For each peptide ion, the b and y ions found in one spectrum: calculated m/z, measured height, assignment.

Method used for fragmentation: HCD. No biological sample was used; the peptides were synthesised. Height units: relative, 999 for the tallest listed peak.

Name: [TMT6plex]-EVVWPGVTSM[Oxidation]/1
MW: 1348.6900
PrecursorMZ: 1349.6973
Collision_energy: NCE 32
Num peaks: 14
166.053 10 y1
253.085 10 y2
354.133 20 y3
359.213 140 b1
453.201 10 y4
458.281 360 b2
557.350 999 b3
607.276 260 y6
743.429 819 b4
793.355 90 y7
840.482 40 b5
897.503 130 b6
996.572 130 b7
1097.619 60 b8

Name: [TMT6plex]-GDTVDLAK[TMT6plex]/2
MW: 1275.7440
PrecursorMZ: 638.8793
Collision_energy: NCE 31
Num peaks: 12
376.276 290 y1
402.219 529 b2
447.313 250 y2
503.266 80 b3
560.397 669 y3
602.335 190 b4
675.424 310 y4
717.362 999 b5
774.492 180 y5
830.446 80 b6
875.540 430 y6
901.483 220 b7

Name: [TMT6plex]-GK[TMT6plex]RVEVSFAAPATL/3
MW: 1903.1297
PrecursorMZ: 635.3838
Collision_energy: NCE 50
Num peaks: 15
132.102 519 y1
233.150 629 y2
287.192 70 b1
322.728 40 b2 2+
400.779 180 b3 2+
450.313 60 b4 2+
514.834 729 b5 2+
564.369 270 b6 2+
607.885 999 b7 2+
644.450 60 b2
681.419 779 b8 2+
716.937 360 b9 2+
752.456 40 b10 2+
1214.762 30 b7
1361.831 20 b8

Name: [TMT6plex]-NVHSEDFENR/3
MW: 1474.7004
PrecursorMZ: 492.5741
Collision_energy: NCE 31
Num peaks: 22
175.119 90 y1
289.162 270 y2
290.674 490 b3 2+
334.190 360 b4 2+
344.213 210 b1
398.711 140 b5 2+
418.204 100 y3
443.282 999 b2
456.225 420 b6 2+
517.220 80 y8 2+
529.759 80 b7 2+
565.273 380 y4
566.755 10 y9 2+
580.340 170 b3
594.280 120 b8 2+
651.302 30 b9 2+
667.372 20 b4
680.300 440 y5
809.342 280 y6
896.374 659 y7
911.442 10 b6
1033.433 10 y8

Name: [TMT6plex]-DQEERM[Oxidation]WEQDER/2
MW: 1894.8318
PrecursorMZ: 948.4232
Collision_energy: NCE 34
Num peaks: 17
175.119 180 y1
304.162 999 y2
345.197 60 b1
419.188 10 y3
473.256 20 b2
547.247 90 y4
602.298 60 b3
647.778 20 y9 2+
676.290 20 y5
731.341 60 b4
776.328 250 y11 2+
796.846 20 b10 2+
861.367 30 b11 2+
862.369 50 y6
1165.505 10 y8
1349.599 10 b8
1592.685 40 b10

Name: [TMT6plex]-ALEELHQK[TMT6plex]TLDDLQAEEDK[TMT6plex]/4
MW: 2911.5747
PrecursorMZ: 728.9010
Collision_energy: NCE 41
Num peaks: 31
246.155 30 y2 2+
301.207 120 b1
376.276 709 y1
414.291 100 b2
461.763 160 b6 2+
469.950 170 b8 3+
491.303 430 y2
503.633 130 b9 3+
525.793 130 b7 2+
541.327 60 b10 3+
543.334 320 b3
579.670 180 b11 3+
618.012 809 b12 3+
620.345 519 y3
655.707 70 b13 3+
672.377 999 b4
698.393 70 b14 3+
704.422 130 b8 2+
749.388 410 y4
754.945 40 b9 2+
785.461 779 b5
811.488 20 b10 2+
820.425 490 y5
869.001 190 b11 2+
922.520 140 b6
926.514 589 b12 2+
948.484 70 y6
983.057 70 b13 2+
1047.086 40 b14 2+
1050.578 70 b7
1061.568 30 y7